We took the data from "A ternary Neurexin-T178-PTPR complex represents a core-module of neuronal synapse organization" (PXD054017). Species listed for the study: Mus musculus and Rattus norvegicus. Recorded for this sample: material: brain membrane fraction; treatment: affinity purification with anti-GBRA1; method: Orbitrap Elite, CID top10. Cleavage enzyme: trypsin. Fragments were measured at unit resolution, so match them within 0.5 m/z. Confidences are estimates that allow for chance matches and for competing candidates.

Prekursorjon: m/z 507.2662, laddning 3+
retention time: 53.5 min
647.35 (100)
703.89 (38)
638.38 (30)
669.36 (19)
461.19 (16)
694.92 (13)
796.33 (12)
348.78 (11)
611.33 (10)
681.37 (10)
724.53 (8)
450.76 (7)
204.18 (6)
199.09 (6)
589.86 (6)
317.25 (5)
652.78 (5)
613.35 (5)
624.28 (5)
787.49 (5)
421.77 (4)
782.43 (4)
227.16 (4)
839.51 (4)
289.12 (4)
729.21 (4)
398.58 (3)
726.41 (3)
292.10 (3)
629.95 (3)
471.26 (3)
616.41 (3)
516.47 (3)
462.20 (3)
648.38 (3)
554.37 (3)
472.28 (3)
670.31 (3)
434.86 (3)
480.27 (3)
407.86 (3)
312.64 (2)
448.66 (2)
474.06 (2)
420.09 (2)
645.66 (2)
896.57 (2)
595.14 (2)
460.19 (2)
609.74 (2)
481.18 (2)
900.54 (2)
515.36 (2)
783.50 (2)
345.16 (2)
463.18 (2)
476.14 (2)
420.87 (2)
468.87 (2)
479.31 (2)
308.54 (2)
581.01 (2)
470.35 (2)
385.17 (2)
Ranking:
* ILDRLLDGYD(+57.02)NR | highly likely
Mods: carbamidomethylation on D10; Calculated monoisotopic mass: 1518.7791 Da; Precursor mass error: -1.5 ppm; Share of listed intensity explained: 63%; Cleavages seen: 9 of 11; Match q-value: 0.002
Labelled peaks: 227.16 [b2], 289.12 [y2], 461.19 [y3], 462.20 [y3 M+1], 480.27 [b4-H2O], 589.86 [y9 2+], 611.33 [b5], 616.41 [b10 2+], 624.28 [y4], 638.38 [y10-H2O 2+], 647.35 [y10 2+], 681.37 [y5], 694.92 [y11-H2O 2+], 703.89 [y11 2+], 724.53 [b6], 796.33 [y6], 839.51 [b7], 896.57 [b8]